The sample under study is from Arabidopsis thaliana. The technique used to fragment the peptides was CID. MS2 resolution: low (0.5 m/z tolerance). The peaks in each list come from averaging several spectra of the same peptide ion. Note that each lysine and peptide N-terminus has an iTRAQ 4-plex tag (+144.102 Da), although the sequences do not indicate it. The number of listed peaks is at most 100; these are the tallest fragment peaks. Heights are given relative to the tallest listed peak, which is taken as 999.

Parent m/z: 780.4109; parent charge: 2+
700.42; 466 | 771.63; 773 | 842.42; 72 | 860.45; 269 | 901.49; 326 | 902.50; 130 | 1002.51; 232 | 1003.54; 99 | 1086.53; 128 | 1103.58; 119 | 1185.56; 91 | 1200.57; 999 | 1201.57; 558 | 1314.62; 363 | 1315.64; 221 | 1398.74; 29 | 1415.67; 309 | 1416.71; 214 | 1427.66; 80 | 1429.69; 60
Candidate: TNPTTSNPEVSIR
Chance of being right: 0.99
Close rivals: none close
Modifications: only the fixed ones
Bond coverage: 8 of 12
From protein: ATP synthase subunit beta, chloroplastic (atpB, P19366)
Location: 3-15
Taxon: Arabidopsis thaliana
Residues whose order the peaks leave open: S6-N7, P8-E9, S11-R13
Matched peaks: y6+ at 700.42; y8+ at 901.49; y9+ at 1002.51; y10+ at 1103.58; y11+ at 1200.57; y12+ at 1314.62; b7+ at 860.45; b9+ at 1086.53; b10+ at 1185.56; b7-H2O+ at 842.42; prec-H2O++ at 771.63; y8+ isotope at 902.50; y9+ isotope at 1003.54; y11+ isotope at 1201.57; y12+ isotope at 1315.64